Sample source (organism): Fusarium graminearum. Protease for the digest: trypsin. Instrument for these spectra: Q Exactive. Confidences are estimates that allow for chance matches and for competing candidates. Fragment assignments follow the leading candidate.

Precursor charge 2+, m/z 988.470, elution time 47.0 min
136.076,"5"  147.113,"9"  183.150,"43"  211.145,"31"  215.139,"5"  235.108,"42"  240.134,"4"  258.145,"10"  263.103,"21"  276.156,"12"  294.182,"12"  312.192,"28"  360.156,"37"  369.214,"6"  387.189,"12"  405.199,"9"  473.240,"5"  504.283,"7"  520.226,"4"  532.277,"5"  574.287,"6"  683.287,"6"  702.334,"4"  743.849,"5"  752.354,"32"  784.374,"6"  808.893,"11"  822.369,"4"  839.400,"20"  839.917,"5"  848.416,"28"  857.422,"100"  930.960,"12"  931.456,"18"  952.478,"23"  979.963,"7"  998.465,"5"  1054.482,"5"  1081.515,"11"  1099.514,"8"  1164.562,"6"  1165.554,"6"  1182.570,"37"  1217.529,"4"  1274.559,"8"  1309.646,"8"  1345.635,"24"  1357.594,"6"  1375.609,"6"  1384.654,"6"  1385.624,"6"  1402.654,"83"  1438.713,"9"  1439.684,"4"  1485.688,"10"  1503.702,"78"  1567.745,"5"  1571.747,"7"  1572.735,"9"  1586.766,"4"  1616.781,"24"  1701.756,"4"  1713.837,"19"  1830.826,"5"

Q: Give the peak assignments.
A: 147.11: y1; 276.16: y2; 405.20: y3; 520.23: y4; 683.29: y5; 839.40: y6; 952.48: y7; 1081.52: y8; 1182.57: y9; 1345.64: y10; 1402.65: y11; 1503.70: y12; 752.35: y12^2; 1616.78: y13; 808.89: y13^2; 1713.84: y14; 857.42: y14^2; 930.96: y15^2; 263.10: b2; 360.16: b3; 473.24: b4; 574.29: b5; 1571.75: b13; 258.15: y2-H2O; 387.19: y3-H2O; 822.37: y6-NH3; 1164.56: y9-H2O; 1384.65: y11-H2O; 1385.62: y11-NH3; 1485.69: y12-H2O; 848.42: y14-H2O^2; 1438.71: b12-H2O; 1439.68: b12-NH3; 235.11: a2; 979.96: prec-NH3^2; 183.15: int(PL-CO); 211.15: int(PL); 215.14: int(LT); 294.18: int(PLT-H2O); 312.19: int(PLT); 369.21: int(PLTG); 532.28: int(PLTGY); 136.08: immonium Y; 931.46: y15^2 M+1

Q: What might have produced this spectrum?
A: DFPLTGYTEIRYDEEK (99%)

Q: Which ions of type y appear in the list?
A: y1, y2, y3, y4, y5, y6, y7, y8, y9, y10, y11, y12, y13, y14 and y15.

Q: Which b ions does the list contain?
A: b2, b3, b4, b5 and b13.

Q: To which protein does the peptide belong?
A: NADH:ubiquinone oxidoreductase 30kDa subunit domain-containing protein (FUG_LOCUS306178, A0A2H3H451, Gibberella zeae), residues 221 to 236.